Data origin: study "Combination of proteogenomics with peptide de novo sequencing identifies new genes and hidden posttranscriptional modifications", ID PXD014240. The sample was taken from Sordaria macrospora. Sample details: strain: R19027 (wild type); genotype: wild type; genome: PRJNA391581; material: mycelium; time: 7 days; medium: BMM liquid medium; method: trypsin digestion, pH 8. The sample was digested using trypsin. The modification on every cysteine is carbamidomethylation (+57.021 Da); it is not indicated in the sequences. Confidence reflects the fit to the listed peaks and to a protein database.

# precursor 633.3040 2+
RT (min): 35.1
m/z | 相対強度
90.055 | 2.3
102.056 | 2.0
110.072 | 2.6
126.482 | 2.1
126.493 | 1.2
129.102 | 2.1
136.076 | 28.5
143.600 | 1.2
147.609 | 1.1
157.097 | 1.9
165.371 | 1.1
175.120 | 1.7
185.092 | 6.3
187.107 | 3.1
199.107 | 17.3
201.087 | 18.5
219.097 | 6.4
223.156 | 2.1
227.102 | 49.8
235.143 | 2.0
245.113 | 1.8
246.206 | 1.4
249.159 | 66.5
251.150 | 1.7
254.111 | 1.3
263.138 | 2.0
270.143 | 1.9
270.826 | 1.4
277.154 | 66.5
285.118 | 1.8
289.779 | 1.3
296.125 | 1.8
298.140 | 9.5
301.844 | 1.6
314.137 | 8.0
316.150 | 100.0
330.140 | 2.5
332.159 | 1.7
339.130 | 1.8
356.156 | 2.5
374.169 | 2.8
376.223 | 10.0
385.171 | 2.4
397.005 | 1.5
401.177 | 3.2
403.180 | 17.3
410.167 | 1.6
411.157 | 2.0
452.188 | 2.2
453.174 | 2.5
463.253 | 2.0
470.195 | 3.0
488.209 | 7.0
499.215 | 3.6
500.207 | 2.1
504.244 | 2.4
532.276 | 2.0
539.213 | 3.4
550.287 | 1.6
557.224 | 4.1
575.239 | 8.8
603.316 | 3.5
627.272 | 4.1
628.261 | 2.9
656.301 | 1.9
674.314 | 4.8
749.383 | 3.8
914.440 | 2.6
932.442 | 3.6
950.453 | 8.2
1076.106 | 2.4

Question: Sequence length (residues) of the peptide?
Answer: Residues: 13.

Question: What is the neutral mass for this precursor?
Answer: 1264.593 Da = 2 × (m/z − 1.00728).

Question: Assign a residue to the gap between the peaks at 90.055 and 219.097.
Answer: That is a gap of 129.042, so it matches glutamate (E) (residue mass 129.043).

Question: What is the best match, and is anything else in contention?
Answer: LYVSSAGANSPEA - 99%

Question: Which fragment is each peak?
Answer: 90.06 = y1 | 102.06 = Imm-E | 136.08 = Imm-Y | 157.10 = int(SP-CO) | 185.09 = int(SP) | 187.11 = int(VS) | 199.11 = int(PE-CO) | 201.09 = y2-H2O | 219.10 = y2 | 227.10 = int(PE) | 235.14 = int(YV-CO) | 249.16 = a2 | 263.14 = int(YV) | 277.15 = b2 | 296.13 = int(SPE-H2O) | 298.14 = y3-H2O | 314.14 = int(SPE) | 316.15 = y3 | 330.14 = int(GANS) | 376.22 = b3 | 385.17 = y4-H2O | 403.18 = y4 | 463.25 = b4 | 499.22 = y5-H2O | 532.28 = b5-H2O | 550.29 = b5 | 603.32 = b6-H2O | 627.27 = y7-H2O | 628.26 = y7-NH3 | 749.38 = b8 | 932.44 = b10-H2O | 950.45 = b10